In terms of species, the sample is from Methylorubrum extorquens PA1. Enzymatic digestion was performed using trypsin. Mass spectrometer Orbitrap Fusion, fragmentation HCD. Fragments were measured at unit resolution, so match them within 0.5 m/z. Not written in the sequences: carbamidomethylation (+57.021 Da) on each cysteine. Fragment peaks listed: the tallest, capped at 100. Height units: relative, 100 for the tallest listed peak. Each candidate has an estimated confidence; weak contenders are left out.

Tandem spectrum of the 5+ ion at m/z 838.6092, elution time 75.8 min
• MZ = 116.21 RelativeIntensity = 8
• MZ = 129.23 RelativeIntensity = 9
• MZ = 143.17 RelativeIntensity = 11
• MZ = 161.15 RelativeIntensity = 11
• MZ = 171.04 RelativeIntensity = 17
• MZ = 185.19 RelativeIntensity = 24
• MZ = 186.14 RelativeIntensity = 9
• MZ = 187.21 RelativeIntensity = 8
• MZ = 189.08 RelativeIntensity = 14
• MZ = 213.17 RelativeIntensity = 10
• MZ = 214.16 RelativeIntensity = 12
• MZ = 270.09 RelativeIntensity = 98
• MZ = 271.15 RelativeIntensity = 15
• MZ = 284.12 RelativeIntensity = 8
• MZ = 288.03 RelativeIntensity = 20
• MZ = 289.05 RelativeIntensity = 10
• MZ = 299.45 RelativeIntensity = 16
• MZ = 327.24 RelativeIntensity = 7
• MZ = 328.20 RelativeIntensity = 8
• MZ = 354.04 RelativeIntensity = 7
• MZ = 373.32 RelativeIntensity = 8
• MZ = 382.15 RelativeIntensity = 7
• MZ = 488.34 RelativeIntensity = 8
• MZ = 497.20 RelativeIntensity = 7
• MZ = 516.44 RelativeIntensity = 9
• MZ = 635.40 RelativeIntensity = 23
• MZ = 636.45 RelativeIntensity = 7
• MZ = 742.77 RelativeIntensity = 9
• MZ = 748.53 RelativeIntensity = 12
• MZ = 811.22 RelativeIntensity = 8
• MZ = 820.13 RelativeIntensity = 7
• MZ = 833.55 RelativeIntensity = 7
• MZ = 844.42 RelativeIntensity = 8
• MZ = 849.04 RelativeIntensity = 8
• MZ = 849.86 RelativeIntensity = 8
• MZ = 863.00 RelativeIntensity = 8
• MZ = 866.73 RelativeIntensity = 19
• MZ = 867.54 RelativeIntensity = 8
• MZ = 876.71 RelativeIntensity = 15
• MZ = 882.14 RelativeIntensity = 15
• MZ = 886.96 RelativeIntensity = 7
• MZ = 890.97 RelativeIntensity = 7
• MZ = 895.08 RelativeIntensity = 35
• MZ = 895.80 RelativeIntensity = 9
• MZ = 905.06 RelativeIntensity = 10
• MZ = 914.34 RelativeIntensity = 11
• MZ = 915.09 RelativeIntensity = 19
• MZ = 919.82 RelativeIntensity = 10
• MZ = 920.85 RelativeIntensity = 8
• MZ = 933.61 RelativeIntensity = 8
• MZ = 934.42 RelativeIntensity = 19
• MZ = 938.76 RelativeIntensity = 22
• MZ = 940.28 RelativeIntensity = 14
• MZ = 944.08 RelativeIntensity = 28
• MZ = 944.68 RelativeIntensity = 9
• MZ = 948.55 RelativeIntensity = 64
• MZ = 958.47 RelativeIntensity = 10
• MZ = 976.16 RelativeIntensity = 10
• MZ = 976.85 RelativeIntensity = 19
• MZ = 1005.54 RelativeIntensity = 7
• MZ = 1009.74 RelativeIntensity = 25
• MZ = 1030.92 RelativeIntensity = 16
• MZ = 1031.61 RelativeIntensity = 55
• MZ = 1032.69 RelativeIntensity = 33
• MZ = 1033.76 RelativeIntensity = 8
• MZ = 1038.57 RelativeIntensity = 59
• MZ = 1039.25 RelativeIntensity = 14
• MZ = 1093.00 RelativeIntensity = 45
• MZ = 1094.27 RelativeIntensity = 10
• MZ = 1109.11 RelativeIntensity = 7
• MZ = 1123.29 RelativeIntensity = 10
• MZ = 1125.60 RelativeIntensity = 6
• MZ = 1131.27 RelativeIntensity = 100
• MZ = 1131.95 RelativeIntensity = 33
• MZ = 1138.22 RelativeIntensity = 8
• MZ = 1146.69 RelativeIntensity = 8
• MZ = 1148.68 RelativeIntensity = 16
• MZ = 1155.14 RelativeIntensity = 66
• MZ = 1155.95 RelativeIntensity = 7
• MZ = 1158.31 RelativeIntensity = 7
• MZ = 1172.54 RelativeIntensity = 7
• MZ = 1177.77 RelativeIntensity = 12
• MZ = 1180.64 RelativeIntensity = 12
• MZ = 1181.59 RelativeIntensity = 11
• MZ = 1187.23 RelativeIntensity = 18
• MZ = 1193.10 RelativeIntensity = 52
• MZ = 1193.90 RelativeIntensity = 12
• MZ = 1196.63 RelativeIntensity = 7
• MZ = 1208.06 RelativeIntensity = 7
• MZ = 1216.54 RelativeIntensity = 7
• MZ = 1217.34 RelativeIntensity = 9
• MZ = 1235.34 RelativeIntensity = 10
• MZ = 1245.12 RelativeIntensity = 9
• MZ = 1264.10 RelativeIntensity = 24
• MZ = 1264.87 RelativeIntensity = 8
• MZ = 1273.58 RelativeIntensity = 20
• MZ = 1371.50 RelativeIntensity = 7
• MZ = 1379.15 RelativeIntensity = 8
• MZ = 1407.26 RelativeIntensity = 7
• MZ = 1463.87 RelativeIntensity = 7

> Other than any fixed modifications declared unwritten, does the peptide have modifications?
None to report.

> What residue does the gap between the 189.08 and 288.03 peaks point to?
Difference 98.95, in line with valine (V) (residue mass 99.07).

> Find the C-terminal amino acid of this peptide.
R, arginine.

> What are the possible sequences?
STVIGGVNADYSVLTDKDEAGNRQTHWQDPWLFAQNR
Confidence: near certain, 99%

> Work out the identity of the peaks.
y4 488.34; y5 635.40; y6 748.53; y7 934.42; y8 1031.61; y8^2+ 516.44; y18^3+ 742.77; y19^2+ 1177.77; y20^2+ 1235.34; y21^3+ 866.73; y23^2+ 1407.26; y23^3+ 938.76; y24^2+ 1463.87; y27^3+ 1093.00; y28^3+ 1131.27; b2 189.08; b3 288.03; b2-H2O 171.04; b3-H2O 270.09; b6-H2O 497.20; a2 161.15; a4 373.32; b10 or y14^2+ 914.34; y5 isotope 636.45; y8 isotope 1032.69